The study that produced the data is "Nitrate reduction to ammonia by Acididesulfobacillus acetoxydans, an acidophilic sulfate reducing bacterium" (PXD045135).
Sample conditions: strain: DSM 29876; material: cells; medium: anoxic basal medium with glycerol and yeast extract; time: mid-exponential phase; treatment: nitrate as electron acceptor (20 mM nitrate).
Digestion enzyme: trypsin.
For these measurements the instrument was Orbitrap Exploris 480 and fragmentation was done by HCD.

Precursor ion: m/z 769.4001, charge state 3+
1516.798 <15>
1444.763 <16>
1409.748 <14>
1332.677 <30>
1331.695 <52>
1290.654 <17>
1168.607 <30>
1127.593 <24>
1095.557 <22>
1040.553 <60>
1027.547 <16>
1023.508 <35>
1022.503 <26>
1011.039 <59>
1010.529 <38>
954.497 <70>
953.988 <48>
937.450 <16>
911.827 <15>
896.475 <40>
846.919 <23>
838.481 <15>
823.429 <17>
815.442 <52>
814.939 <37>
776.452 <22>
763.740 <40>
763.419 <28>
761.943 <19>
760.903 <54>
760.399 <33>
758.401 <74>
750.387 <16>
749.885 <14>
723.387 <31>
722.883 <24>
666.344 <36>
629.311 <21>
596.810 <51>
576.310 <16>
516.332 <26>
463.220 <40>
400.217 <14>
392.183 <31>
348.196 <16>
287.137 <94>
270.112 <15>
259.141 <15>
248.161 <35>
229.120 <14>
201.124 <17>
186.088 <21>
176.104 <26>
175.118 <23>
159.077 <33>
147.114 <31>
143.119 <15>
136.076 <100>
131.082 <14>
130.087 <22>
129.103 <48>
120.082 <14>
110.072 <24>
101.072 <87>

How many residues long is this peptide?
Number of residues: 20.

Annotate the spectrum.
101.07 = imm. Q | 110.07 = imm. H | 129.10 = y1-H2O+ | 130.09 = y1-NH3+ | 131.08 = a2+ | 136.08 = imm. Y | 147.11 = y1+ | 159.08 = b2+ | 186.09 = internal-GQ | 201.12 = internal-ID-CO | 229.12 = internal-ID | 259.14 = a3+ | 270.11 = b3-NH3+ | 287.14 = b3+ | 392.18 = internal-IDY | 400.22 = b4+ | 463.22 = internal-DYLA | 666.34 = y11++ | 722.88 = y12++ | 723.39 = y12++ isotope | 749.89 = y13-NH3++ | 750.39 = y13-NH3++ isotope | 758.40 = y13++ | 814.94 = y14++ | 815.44 = y14++ isotope | 838.48 = y7+ | 896.48 = y15++ | 953.99 = y16++ | 954.50 = y16++ isotope | 1010.53 = y17++ | 1011.04 = y17++ isotope | 1023.51 = y9-NH3+ | 1040.55 = y9+ | 1168.61 = y10+ | 1331.70 = y11+ | 1444.76 = y12+

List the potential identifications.
TGQIDYLAIYQSDAKQNHLK
ID confidence: firm, 99%

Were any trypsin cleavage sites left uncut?
Missed cleavage count: 1; located after K15.

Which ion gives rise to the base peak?
Ion: imm. Y. m/z: 136.076. Corresponds to the immonium ion of tyrosine.